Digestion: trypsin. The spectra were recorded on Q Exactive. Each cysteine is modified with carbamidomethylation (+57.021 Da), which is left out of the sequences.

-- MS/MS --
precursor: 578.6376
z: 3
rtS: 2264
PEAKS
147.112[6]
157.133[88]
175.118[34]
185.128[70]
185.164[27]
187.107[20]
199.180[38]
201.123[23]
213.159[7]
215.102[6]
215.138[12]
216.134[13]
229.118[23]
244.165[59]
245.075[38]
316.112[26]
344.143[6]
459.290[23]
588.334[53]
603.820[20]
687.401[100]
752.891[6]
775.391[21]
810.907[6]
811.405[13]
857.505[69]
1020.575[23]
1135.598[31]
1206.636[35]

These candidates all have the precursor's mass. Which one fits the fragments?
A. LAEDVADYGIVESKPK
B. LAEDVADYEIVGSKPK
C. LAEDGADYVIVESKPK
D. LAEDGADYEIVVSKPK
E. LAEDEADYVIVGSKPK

A fits best. A count of matched b and y ions gives 13 for A, 11 for B, 8 for C, 6 for D and 6 for E.

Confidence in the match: 99%
Peak assignments: 687.40 y6, 157.13 a2, 185.13 b2, 857.51 y8, 244.17 y2, 588.33 y5, 245.08 ED internal, 1206.64 y11, 1135.60 y10, 185.16 IV-CO internal, 316.11 AED internal, 201.12 VE-CO internal, 1020.58 y9, 459.29 y4, 229.12 VE internal, 775.39 y14 2+, 187.11 DV-CO internal, 603.82 y11 2+, 216.13 SK internal, 213.16 IV internal, 147.11 y1, 810.91 y15 2+, 344.14 EDV internal, 215.10 DV internal